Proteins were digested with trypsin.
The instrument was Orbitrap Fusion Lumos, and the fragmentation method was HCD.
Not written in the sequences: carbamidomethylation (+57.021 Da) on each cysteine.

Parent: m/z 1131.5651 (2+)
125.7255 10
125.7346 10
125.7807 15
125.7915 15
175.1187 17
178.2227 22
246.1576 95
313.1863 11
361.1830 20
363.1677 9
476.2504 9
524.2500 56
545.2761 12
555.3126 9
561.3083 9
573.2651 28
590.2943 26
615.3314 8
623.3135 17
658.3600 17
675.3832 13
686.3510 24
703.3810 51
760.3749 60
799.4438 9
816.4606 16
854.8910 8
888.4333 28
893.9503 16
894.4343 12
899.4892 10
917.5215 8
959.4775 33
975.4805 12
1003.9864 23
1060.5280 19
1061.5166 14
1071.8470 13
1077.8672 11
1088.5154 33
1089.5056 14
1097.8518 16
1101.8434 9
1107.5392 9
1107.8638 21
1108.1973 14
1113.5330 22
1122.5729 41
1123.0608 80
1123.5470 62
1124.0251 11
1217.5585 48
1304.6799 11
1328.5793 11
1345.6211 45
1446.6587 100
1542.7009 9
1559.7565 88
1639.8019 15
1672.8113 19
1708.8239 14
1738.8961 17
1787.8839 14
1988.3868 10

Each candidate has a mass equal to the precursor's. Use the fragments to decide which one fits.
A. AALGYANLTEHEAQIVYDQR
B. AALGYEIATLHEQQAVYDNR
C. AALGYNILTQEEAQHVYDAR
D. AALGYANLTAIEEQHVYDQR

C
The b and y ion matches total 7 for A, 7 for B, 26 for C and 7 for D.

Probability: 0.99
Fragment annotation:
y1	175.12
y2	246.16
y3	361.18
y4	524.25
y5	623.31
y6	760.37
y7	888.43
y8	959.48
y9	1088.52
y10	1217.56
y11	1345.62
y12	1446.66
y13	1559.76
y14	1672.81
y15 2+	893.95
y16 2+	975.48
y17 2+	1003.99
y18 2+	1060.53
b4	313.19
b5	476.25
b6	590.29
b7	703.38
b8	816.46
b9	917.52
b15	1639.80
b16	1738.90
y11-NH3	1328.58
y13-NH3	1542.70
b6-NH3	573.27
b7-NH3	686.35
b8-NH3	799.44
b9-H2O	899.49
a7	675.38
parent-H2O 2+	1122.57
parent-NH3 2+	1123.06